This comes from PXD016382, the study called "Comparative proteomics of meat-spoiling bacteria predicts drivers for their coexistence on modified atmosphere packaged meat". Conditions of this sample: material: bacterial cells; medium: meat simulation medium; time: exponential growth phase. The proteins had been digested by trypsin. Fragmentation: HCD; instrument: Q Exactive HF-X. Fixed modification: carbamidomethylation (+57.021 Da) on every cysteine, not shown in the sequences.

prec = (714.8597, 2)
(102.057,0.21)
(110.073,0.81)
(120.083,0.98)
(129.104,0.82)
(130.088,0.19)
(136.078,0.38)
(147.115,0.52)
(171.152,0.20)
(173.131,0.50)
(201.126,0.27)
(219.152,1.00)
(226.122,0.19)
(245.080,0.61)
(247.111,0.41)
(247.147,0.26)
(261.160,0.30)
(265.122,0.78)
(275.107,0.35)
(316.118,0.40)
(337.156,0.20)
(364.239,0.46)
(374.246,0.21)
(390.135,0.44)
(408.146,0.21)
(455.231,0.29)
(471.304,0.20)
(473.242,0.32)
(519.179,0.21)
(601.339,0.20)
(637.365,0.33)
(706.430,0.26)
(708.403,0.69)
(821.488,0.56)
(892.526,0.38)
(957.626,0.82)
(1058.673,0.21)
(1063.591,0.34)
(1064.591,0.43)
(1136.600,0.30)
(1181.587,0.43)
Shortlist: {"EYDEALAYDLVK": "99%"}
Elemental formula: C65H97N13O23 | Calculated monoisotopic mass: 1427.6820 Da | Precursor error: +16.0 ppm | Bond coverage: 7 of 11 | Stretches of unproven order: E1-Y2, Y8-V11
Fragment matches:
(102.057,0.21) a1
(110.073,0.81) none
(120.083,0.98) none
(129.104,0.82) y1-H2O
(130.088,0.19) y1-NH3
(136.078,0.38) imm. Y
(147.115,0.52) y1
(171.152,0.20) none
(173.131,0.50) none
(201.126,0.27) none
(219.152,1.00) none
(226.122,0.19) none
(245.080,0.61) none
(247.111,0.41) none
(247.147,0.26) none
(261.160,0.30) none
(265.122,0.78) a2
(275.107,0.35) b2-H2O
(316.118,0.40) int DEA
(337.156,0.20) none
(364.239,0.46) none
(374.246,0.21) none
(390.135,0.44) b3-H2O
(408.146,0.21) b3
(455.231,0.29) none
(471.304,0.20) none
(473.242,0.32) none
(519.179,0.21) b4-H2O
(601.339,0.20) none
(637.365,0.33) y5
(706.430,0.26) none
(708.403,0.69) y6
(821.488,0.56) y7
(892.526,0.38) y8
(957.626,0.82) none
(1058.673,0.21) none
(1063.591,0.34) none
(1064.591,0.43) none
(1136.600,0.30) y10
(1181.587,0.43) none
Likely interfering peptide: ENKTPIFLIINK [z=2] - y2 (261.160) | y3 (374.246) | b4 (473.242) | y8 (957.626) | y9 (1058.673)